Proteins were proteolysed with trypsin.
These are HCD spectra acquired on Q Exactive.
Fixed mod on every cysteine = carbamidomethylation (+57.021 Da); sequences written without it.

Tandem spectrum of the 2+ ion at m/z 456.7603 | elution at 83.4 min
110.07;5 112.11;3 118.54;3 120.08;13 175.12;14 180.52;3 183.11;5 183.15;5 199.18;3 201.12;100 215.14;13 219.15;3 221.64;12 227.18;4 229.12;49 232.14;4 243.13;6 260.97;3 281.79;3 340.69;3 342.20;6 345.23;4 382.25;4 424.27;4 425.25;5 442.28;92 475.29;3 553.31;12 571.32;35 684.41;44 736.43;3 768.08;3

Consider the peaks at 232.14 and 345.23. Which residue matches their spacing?
Observed 113.09, residue mass 113.08, matched to leucine or isoleucine (L/I).

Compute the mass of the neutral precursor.
Neutral mass: 911.506 Da; formula: (m/z − 1.00728) × 2.

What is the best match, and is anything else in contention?
DLLEPLGR (confidence 0.99)

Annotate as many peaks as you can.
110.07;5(unknown) 112.11;3(unknown) 118.54;3(unknown) 120.08;13(unknown) 175.12;14(y(1)) 180.52;3(unknown) 183.11;5(unknown) 183.15;5(unknown) 199.18;3(int. LL-CO) 201.12;100(a(2)) 215.14;13(int. LE-CO) 219.15;3(unknown) 221.64;12(y(4) 2+) 227.18;4(int. LL) 229.12;49(b(2)) 232.14;4(y(2)) 243.13;6(int. LE) 260.97;3(unknown) 281.79;3(unknown) 340.69;3(unknown) 342.20;6(b(3)) 345.23;4(y(3)) 382.25;4(unknown) 424.27;4(y(4)-H2O) 425.25;5(y(4)-NH3) 442.28;92(y(4)) 475.29;3(unknown) 553.31;12(y(5)-H2O) 571.32;35(y(5)) 684.41;44(y(6)) 736.43;3(unknown) 768.08;3(unknown)

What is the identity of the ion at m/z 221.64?
The ion y(4) 2+ gives the peak at m/z 221.64; it corresponds to the last 4 residues (PLGR), charge 2+.

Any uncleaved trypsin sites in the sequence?
Missed cleavages: none.

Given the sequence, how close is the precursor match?
Calculated m/z: 456.7611; error: -1.7 ppm.

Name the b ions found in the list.
b2 and b3.